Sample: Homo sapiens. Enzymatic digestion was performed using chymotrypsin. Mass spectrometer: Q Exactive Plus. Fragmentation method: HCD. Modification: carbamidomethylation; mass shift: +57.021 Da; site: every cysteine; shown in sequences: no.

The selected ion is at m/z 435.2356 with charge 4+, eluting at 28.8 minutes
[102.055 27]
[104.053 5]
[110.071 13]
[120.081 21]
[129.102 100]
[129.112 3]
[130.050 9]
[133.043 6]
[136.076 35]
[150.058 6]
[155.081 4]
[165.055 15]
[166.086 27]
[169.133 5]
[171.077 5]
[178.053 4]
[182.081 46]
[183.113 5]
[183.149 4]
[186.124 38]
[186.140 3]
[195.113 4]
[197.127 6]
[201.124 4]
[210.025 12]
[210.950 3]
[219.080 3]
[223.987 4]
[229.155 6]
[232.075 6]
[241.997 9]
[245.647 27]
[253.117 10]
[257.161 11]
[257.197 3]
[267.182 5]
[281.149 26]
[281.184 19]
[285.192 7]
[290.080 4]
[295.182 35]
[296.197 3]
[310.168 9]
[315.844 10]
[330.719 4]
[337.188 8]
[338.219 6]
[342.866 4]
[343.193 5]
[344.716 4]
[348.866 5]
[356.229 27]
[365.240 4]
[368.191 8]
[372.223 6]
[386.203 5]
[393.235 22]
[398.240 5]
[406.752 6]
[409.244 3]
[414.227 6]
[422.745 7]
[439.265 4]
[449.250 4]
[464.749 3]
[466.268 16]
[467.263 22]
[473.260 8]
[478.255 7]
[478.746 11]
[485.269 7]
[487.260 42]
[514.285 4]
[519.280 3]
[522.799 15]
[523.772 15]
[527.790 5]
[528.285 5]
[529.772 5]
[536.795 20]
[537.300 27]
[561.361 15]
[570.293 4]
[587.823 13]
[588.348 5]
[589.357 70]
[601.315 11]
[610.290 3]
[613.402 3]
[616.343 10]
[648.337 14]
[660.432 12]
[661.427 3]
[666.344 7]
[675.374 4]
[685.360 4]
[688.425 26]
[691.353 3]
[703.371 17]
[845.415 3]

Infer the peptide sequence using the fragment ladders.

Precursor record: m/z 435.2356 | charge 4+ | neutral mass 1736.913 Da.

Here is the y series, read from the C-terminus and starting from water plus a proton (19.018):
y1 182.081: +163.063 = Y
y2 281.149: +99.068 = V
y3 409.244: +128.095 = K
y4 466.268: +57.024 = G
y5 537.300: +71.032 = A
y6 666.344: +129.044 = E
Delta (MH+ - last y): 1071.58 = residues not identified by this step

b series from the N-terminal end, starting value H+ (1.007):
b2 257.197: +256.190 = a gap consistent with K + K
b3 372.223: +115.026 = D
b5 613.402: +241.179 = a mass that would fit K + L/I

Given the precursor mass, the b ion at 613.402 and the y ion at 666.344 break bonds that are 459.18 apart: residues not identified by this step

That gives [gap 256.190]D[gap 241.179][gap 459.18]EAGKVY; these steps do not settle the rest.

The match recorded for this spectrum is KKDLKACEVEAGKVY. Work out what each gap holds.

Gap 256.190 -> KK (256.190)
Gap 241.179 -> LK (241.179)
Gap 459.18 -> AC[+57.0215]EV (459.179)
Peptide mass: 1736.913 Da (calculated).

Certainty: 0.99
Matched peaks: {"182.08": "y1", "281.15": "y2", "409.24": "y3", "466.27": "y4", "537.30": "y5", "666.34": "y6", "257.20": "b2", "129.10": "b2++", "372.22": "b3", "613.40": "b5", "487.26": "b8++", "536.80": "b9++", "601.32": "b10++", "648.34": "y6-H2O", "414.23": "b7-NH3++", "478.26": "b8-H2O++", "478.75": "b8-NH3++", "527.79": "b9-H2O++", "528.29": "b9-NH3++", "257.16": "internal AGK", "285.19": "internal GKV", "356.23": "internal AGKV", "386.20": "internal EAGK", "102.06": "imm. E", "133.04": "imm. C(cam)", "136.08": "imm. Y"}